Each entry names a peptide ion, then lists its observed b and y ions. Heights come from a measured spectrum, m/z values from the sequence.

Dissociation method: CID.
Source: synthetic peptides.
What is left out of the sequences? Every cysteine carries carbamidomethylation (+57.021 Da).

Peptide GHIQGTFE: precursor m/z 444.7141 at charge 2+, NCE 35
148.060	37	y1
195.088	4	b2
295.129	80	y2
308.172	8	b3
371.188	15	b7^2
396.177	4	y3
416.203	7	y7^2
436.230	86	b4
453.198	11	y4
493.252	7	b5
581.257	7	y5
594.299	75	b6
694.341	3	y6
741.368	100	b7

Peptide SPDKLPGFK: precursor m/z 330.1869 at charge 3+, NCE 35
147.113	3	y1
185.092	11	b2
214.611	3	b4^2
224.631	92	y4^2
271.153	22	b5^2
281.173	10	y5^2
294.181	7	y2
300.119	7	b3
319.679	15	b6^2
345.221	5	y6^2
351.203	21	y3
402.734	64	y7^2
421.724	3	b8^2
428.214	16	b4
448.255	67	y4
451.261	100	y8^2
541.298	21	b5
561.340	4	y5

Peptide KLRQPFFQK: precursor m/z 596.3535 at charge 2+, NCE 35
242.186	2	b2
275.171	5	y2
285.158	1	y4^2
312.203	4	b5^2
385.737	7	b6^2
397.713	2	y6^2
398.287	20	b3
422.240	15	y3
459.271	14	b7^2
475.764	13	y7^2
523.301	87	b8^2
526.346	18	b4
532.306	100	y8^2
623.399	6	b5
666.361	16	y5
770.467	28	b6
794.420	13	y6
917.536	39	b7
950.521	12	y7
1045.594	34	b8
1063.605	15	y8

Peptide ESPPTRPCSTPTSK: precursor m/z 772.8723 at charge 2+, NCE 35
234.145	4	y2
335.193	2	y3
432.245	23	y4
506.729	1	b9^2
517.258	2	y9^2
533.293	3	y5
557.253	1	b10^2
616.309	2	y11^2
620.325	3	y6
656.304	16	b12^2
664.835	100	y12^2
668.336	8	b6
699.820	8	b13^2
708.351	61	y13^2
765.389	14	b7
877.408	13	y8
925.420	2	b8
1012.452	3	b9
1033.510	3	y9
1113.499	19	b10
1134.557	3	y10
1231.610	7	y11
1311.600	5	b12
1328.663	3	y12
1398.632	4	b13

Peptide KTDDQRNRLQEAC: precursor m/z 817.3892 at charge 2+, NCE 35
345.177	2	b3
445.711	1	y7^2
460.204	5	b4
507.187	4	y4
523.762	2	y8^2
588.262	100	b5
620.271	2	y5
628.329	6	b10^2
645.304	39	y10^2
692.850	31	b11^2
702.818	11	y11^2
728.369	17	b12^2
744.363	4	b6
753.342	13	y12^2
776.372	5	y6
858.406	2	b7
890.415	5	y7
1014.508	2	b8
1174.575	8	y9